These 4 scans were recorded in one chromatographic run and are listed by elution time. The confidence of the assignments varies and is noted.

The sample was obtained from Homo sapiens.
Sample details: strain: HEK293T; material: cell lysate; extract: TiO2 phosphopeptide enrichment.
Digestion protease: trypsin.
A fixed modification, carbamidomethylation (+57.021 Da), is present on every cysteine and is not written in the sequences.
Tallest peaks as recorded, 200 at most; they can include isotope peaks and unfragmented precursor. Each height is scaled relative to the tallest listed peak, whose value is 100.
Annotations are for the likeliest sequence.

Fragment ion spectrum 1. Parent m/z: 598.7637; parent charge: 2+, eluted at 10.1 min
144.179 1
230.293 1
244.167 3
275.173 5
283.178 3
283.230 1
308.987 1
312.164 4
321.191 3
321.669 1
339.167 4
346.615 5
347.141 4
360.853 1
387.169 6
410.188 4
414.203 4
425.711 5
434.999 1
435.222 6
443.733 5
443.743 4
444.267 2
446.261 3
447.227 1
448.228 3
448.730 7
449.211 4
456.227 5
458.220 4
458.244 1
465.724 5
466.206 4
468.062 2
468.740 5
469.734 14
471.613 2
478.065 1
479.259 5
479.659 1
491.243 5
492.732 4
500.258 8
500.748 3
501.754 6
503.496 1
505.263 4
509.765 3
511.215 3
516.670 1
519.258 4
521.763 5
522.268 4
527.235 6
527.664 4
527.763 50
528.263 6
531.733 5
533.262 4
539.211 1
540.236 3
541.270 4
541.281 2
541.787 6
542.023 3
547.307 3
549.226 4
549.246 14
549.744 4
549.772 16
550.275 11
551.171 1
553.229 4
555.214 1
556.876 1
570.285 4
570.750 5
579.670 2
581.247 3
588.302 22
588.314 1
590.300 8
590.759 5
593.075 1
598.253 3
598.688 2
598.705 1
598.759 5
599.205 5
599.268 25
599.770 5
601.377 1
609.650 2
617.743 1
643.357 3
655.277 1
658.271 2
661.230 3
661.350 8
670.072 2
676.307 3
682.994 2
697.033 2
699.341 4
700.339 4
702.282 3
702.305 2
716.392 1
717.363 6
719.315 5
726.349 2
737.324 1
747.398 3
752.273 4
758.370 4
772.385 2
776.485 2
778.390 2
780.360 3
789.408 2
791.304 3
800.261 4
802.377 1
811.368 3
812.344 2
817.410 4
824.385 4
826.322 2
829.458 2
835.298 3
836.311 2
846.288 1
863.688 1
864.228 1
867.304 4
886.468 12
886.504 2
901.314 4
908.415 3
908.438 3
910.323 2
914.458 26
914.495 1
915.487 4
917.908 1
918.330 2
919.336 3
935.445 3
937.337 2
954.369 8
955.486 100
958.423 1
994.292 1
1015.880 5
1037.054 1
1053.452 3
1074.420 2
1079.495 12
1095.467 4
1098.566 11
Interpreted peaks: 275.173: y(2), 491.243: y(4), 588.302: y(5), 817.410: y(7), 914.458: y(8), 1095.467: y(9), 570.285: y(5)-H2O, 699.341: y(6)-NH3, 448.730: y(8)-H2O²⁺, 824.385: b(8)-H3PO4, 549.772: prec-H3PO4²⁺, 550.275: prec-H3PO4²⁺ 13C
Call: TT[Phospho]PTQPSEQK (confidence 70%) / T[Phospho]TPTQPSEQK (confidence 25%)
Measured neutral mass: 1195.513 Da

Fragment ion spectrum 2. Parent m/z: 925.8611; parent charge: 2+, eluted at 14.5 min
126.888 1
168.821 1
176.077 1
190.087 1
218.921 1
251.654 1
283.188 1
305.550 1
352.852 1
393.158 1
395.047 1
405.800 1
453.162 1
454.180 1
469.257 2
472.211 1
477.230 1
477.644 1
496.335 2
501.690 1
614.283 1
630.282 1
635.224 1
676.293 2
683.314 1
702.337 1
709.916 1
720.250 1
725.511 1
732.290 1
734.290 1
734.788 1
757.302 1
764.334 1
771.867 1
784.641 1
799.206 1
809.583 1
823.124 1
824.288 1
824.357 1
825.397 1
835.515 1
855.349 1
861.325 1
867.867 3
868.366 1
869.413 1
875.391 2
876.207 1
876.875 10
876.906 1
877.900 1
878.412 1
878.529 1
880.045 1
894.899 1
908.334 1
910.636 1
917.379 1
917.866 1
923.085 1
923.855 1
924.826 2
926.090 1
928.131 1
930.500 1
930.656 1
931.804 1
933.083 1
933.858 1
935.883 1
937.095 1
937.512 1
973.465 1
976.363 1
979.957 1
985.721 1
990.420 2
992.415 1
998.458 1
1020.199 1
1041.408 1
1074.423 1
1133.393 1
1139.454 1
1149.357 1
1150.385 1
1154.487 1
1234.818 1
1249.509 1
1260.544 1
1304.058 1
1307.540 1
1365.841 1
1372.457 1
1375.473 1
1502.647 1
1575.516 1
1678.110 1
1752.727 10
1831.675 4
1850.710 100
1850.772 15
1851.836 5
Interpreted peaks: 477.230: y(4), 614.283: y(5), 875.391: y(8), 990.420: y(9), 1150.385: b(10), 683.314: y(6)-H2O, 630.282: y(12)-H3PO4²⁺, 734.290: y(13)-H2O²⁺, 1502.647: y(14)-H3PO4, 676.293: b(6)-H3PO4, 1139.454: b(11)-H3PO4, 876.875: prec-H3PO4²⁺, 1850.710: prec, 734.788: y(13)-H2O²⁺ 13C
Call: SYDQS[Phospho]LSDSSSHSQDK (confidence 55%) / SYDQSLS[Phospho]DSSSHSQDK (confidence 20%) / S[Phospho]YDQSLSDSSSHSQDK (confidence 10%)
Measured neutral mass: 1849.708 Da

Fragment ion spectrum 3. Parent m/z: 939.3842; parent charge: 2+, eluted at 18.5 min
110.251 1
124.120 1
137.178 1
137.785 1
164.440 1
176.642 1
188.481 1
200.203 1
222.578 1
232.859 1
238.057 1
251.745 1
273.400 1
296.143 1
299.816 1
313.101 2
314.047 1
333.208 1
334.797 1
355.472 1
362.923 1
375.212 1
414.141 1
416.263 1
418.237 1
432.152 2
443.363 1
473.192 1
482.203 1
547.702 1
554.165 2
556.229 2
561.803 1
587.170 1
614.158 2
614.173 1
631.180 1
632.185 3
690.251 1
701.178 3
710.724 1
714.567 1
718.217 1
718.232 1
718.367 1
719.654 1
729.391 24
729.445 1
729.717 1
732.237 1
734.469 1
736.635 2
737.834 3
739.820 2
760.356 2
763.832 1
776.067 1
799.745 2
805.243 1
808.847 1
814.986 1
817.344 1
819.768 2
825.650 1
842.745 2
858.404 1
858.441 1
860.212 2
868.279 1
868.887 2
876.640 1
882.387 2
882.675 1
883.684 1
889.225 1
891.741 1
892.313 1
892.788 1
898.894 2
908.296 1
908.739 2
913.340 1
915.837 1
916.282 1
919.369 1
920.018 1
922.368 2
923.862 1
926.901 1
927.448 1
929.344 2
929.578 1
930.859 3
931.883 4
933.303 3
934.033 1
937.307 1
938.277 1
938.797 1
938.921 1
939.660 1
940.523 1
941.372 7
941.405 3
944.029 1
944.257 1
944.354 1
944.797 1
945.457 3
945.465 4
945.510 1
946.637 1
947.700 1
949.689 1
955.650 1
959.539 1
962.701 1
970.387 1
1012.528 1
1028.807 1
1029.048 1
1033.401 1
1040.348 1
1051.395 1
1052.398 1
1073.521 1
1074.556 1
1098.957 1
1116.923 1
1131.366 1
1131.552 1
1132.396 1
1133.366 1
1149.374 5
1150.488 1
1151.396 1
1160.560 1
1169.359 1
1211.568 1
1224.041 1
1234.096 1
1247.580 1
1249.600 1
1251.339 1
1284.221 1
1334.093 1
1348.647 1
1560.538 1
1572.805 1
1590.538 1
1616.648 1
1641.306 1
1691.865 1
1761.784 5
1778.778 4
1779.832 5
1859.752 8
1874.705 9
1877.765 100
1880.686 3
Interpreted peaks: 416.263: y(3), 729.391: y(6), 858.441: y(7), 945.465: y(8), 1073.521: y(9), 1160.560: y(10), 1247.580: y(11), 1348.647: y(12), 808.847: y(14)²⁺, 631.180: b(5), 718.217: b(6), 805.243: b(7), 933.303: b(8), 1149.374: b(10), 927.448: y(8)-H2O, 432.152: b(4)-H3PO4, 916.282: b(8)-NH3, 922.368: b(9)-H3PO4, 1051.395: b(10)-H3PO4, 1131.366: b(10)-H2O, 930.859: prec-NH3²⁺, 1877.765: prec, 1052.398: b(10)-H3PO4 13C
Call: CTS[Phospho]TTSSQSEPSEQLR (confidence 40%) / CTST[Phospho]TSSQSEPSEQLR (confidence 35%) / CTSTT[Phospho]SSQSEPSEQLR (confidence 15%) / CT[Phospho]STTSSQSEPSEQLR (confidence 5%)
Measured neutral mass: 1876.754 Da

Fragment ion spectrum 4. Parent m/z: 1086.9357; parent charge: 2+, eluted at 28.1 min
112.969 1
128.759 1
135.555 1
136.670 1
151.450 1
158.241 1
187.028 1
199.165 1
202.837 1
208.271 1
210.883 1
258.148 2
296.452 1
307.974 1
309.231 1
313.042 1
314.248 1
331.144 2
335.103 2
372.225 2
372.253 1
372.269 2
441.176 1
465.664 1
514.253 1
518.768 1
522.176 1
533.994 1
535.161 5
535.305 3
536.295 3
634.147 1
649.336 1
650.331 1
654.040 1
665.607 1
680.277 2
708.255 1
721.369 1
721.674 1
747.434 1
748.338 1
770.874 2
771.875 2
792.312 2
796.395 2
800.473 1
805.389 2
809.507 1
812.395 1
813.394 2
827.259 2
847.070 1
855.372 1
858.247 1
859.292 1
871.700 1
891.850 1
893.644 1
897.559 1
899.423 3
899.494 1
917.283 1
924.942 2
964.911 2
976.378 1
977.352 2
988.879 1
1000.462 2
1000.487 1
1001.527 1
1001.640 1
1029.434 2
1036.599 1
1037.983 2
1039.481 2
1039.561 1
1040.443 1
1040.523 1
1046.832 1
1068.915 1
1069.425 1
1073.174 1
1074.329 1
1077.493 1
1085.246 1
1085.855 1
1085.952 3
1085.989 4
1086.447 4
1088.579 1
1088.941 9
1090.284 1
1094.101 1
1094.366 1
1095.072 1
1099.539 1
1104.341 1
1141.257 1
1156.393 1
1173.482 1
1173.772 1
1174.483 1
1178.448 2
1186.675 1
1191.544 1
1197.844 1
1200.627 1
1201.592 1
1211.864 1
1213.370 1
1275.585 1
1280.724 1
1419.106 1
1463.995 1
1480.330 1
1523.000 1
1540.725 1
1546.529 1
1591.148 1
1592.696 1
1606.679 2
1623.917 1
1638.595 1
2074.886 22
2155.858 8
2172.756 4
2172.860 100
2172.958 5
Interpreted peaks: 372.225: y(3), 649.336: y(5), 812.395: y(6), 899.423: y(7), 1000.462: y(8), 1099.539: y(9), 1540.725: y(13), 770.874: y(13)²⁺, 335.103: b(3), 858.247: b(7), 1074.329: b(9), 1638.595: b(14), 258.148: y(2)-NH3, 805.389: y(14)-H3PO4²⁺, 535.161: b(5)-H3PO4, 1156.393: b(10)-NH3, 2172.860: prec
Call: SCSMS[Phospho]PQDTVTSYNYPQK (confidence 90%)
Molecular formula: C87H134N23O36PS2
Error: +1.3 ppm
Measured neutral mass: 2171.857 Da
Order not fixed by the main ion series: S1-S3, M4-S5, P6-Q7, D8-T9, P16-K18